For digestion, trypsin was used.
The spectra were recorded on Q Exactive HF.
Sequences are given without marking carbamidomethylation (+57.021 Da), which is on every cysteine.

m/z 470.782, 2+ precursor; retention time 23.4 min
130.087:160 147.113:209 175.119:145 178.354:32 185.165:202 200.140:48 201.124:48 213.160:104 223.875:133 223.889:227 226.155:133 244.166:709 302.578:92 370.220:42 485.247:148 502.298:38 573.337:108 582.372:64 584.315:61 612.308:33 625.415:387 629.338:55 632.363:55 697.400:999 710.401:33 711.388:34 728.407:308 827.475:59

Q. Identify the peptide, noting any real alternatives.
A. LVVNRDPK (confident, 99%)

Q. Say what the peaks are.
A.
130.087  y1-NH3
147.113  y1
185.165  a2
213.160  b2
226.155  y2-H2O
244.166  y2
370.220  VNR internal
485.247  VNRD internal
582.372  b5
612.308  y5-NH3
629.338  y5
697.400  b6
710.401  y6-H2O
728.407  y6
827.475  y7

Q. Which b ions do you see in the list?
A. b2, b5 and b6.